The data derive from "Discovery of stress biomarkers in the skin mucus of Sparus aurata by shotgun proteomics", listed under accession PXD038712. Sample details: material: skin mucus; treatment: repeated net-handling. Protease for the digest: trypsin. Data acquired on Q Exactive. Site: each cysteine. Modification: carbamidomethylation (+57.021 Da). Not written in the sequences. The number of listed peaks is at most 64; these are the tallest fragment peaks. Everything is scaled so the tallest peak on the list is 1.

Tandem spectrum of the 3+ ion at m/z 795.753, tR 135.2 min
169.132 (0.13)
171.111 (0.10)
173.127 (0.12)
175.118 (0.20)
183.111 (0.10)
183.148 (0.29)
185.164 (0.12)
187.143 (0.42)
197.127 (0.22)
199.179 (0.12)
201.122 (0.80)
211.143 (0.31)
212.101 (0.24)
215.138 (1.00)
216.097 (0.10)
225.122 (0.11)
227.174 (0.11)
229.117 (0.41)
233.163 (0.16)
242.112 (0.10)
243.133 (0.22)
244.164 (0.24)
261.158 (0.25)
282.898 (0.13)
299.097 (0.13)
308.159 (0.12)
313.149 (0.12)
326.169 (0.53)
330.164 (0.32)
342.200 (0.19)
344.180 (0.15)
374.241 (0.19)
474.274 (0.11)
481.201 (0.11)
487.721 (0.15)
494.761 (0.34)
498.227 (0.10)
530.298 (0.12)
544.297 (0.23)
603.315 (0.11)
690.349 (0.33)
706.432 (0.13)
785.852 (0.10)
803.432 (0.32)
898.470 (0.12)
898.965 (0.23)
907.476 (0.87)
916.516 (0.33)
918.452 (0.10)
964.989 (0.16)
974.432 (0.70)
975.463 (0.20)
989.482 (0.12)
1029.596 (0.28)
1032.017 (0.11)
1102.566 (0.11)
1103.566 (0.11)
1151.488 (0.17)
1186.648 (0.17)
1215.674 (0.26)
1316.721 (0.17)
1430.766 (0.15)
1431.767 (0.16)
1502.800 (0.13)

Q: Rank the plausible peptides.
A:
1. EITLDPNTANTWLLLSEGNRK	99%

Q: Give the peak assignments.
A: 215.138: a2 | 225.122: b2-18 | 243.133: b2 | 313.149: internal PNT | 326.169: b3-18 | 330.164: internal TLD | 344.180: b3 | 474.274: y4 | 498.227: internal PNTAN | 603.315: y5 | 690.349: y6 | 803.432: y7 | 898.470: y16-18^2+ | 898.965: y16-17^2+ | 907.476: y16^2+ | 916.516: y8 | 964.989: y17^2+ | 1029.596: y9 | 1215.674: y10 | 1316.721: y11 | 1430.766: y12 | 1431.767: y12 isotope

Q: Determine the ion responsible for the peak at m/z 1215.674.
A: What appears at m/z 1215.674 is y10, namely the last 10 residues (WLLLSEGNRK), charge 1+.

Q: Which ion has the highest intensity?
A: At m/z 215.138: a2, corresponding to the first 2 residues (EI), charge 1+, minus CO.

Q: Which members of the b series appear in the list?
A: b2 and b3.

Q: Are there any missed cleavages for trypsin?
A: Missed cleavages: 1; C-terminal to R20.